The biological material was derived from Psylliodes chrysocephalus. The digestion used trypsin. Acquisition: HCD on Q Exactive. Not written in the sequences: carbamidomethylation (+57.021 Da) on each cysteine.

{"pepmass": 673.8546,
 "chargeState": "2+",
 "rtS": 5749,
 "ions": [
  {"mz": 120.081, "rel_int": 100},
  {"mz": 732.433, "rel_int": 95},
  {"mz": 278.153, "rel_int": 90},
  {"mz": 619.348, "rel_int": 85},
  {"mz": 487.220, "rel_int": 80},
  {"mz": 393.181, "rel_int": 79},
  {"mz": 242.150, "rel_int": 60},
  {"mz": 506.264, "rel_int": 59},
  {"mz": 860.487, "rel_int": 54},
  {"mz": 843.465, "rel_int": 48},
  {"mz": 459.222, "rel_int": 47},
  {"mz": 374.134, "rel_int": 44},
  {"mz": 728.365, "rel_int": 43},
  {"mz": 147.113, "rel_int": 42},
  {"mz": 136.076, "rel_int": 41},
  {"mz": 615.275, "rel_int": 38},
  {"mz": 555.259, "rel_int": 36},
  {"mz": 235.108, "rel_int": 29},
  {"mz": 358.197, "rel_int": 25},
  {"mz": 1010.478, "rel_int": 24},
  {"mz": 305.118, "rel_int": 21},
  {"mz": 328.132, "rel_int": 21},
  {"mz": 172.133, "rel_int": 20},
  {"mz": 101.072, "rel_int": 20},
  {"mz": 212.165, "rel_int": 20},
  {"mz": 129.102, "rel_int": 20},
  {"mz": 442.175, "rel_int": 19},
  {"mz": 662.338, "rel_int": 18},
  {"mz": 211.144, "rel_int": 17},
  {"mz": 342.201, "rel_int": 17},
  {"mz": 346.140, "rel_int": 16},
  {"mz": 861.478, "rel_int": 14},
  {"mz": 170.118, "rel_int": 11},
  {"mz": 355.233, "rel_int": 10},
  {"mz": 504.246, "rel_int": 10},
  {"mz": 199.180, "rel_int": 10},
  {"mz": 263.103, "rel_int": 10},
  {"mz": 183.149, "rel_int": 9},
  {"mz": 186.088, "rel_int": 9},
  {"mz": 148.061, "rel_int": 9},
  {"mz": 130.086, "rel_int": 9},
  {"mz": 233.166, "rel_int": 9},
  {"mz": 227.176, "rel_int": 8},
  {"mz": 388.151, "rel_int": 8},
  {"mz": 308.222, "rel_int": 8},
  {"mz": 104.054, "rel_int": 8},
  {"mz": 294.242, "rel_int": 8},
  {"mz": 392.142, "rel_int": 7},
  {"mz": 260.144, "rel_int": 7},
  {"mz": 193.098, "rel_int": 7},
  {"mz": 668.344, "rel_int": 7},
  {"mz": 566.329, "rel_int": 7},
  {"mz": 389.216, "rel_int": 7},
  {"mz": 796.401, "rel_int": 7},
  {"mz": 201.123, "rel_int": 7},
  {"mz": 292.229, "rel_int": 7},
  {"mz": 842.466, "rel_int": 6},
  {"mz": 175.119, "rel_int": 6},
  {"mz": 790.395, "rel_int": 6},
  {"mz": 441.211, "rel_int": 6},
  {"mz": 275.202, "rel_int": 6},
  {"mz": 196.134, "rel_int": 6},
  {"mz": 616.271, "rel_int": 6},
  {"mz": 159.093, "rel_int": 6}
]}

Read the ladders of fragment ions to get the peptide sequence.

Precursor record: m/z 673.8546 | charge 2+ | neutral mass 1345.695 Da.

y fragments, read from the C-terminus, starting with one water and one proton (19.018):
y1 147.113: +128.095 = K
y2 278.153: +131.040 = M
y3 393.181: +115.028 = D
y4 506.264: +113.083 = L/I
y5 619.348: +113.084 = L/I
y6 732.433: +113.085 = L/I
y7 860.487: +128.054 = Q
From the last y ion up to MH+: 486.21 = a gap that this step does not resolve

b series | from N-terminus | start H+ (1.007):
b? 374.134: +373.127 = a gap that this step does not resolve
b? 487.220: +113.086 = L/I
b? 615.275: +128.055 = Q
b? 728.365: +113.090 = L/I

These singly charged ions give only part of the sequence: {373.127}LQLLLDMK. I and L are not distinguished.

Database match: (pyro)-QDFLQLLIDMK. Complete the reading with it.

373.127: (pyro)-QDF, 373.127 by calculation
Whole peptide: calculated 1345.695 Da, measured 1345.695.

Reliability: high
Marked peaks: 101.072 = imm(Q); 104.054 = imm(M); 120.081 = imm(F); 129.102 = y(1)-H2O+; 130.086 = y(1)-NH3+; 147.113 = y(1)+; 199.180 = int LL-CO; 227.176 = int LL; 235.108 = int DF-CO; 242.150 = int LQ; 260.144 = y(2)-H2O+; 263.103 = int DF; 278.153 = y(2)+; 342.201 = int LID; 346.140 = a(3)+; 355.233 = int LQL; 374.134 = b(3)+; 389.216 = int FLQ; 393.181 = y(3)+; 459.222 = a(4)+; 487.220 = b(4)+; 504.246 = int DFLQ; 506.264 = y(4)+; 615.275 = b(5)+; 619.348 = y(5)+; 728.365 = b(6)+; 732.433 = y(6)+; 843.465 = y(7)-NH3+; 860.487 = y(7)+